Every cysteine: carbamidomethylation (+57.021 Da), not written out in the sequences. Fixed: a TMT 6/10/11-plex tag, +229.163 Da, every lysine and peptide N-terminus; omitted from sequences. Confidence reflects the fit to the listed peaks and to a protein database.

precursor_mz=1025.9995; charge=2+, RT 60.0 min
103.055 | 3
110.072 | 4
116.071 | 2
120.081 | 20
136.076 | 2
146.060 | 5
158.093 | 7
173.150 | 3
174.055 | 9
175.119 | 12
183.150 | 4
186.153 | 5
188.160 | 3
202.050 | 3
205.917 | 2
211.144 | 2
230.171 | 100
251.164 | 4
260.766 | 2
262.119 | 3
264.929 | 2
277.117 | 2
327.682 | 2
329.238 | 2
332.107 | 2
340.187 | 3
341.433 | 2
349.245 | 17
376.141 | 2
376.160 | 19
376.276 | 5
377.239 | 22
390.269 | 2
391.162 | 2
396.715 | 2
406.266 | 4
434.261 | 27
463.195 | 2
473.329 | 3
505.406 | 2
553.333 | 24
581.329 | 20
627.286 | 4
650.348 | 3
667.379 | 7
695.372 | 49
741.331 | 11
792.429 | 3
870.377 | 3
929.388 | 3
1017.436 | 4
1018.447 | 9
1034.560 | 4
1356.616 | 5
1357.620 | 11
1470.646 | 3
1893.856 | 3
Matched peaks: 175.119: y1, 627.286: y4, 741.331: y5, 870.377: y6, 1017.436: y7, 1356.616: y10, 1470.646: y11, 377.239: b1, 434.261: b2, 581.329: b3, 695.372: b4, 792.429: b5, 1034.560: b7, 158.093: y1-NH3, 376.160: y2-NH3, 463.195: y3-NH3, 349.245: a1, 406.266: a2, 553.333: a3, 667.379: a4, 183.150: internal PL-CO, 211.144: internal PL, 262.119: internal FN, 277.117: internal EF, 340.187: internal PLE, 391.162: internal FEN, 120.081: F immonium, 230.171: whole tag
Top hit: FGFNPLEFENFSW(+31.99)R, fairly confident
PTMs: dioxidation on W13; Chemical formula: C95[13C]4H132N21[15N]O26; Error: +2.8 ppm; Bond coverage: 10 of 13; Protein: Laminin subunit alpha-5 (Lama5, Q61001); Neutral mass: 2049.984 Da; Order taken from the database: L6-E7, F11-W13

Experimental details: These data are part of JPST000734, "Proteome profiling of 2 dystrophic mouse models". Source organism: Mus musculus. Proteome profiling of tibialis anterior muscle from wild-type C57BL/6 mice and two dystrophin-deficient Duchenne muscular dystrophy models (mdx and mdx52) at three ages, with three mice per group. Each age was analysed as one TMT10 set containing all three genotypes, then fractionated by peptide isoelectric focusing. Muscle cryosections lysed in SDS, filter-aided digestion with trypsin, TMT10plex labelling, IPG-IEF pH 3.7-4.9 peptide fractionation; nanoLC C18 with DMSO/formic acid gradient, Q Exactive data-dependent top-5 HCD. Experimental condition: strain: C57BL/6 background; material: tibialis anterior muscle; health: mixed: healthy and Duchenne muscular dystrophy models; time: 16 weeks of age; multiplexed genotypes: wild type, mdx, mdx52 (3 mice each); fraction: IEF fraction 57. Digestion protease: trypsin. Acquisition: HCD on Q Exactive.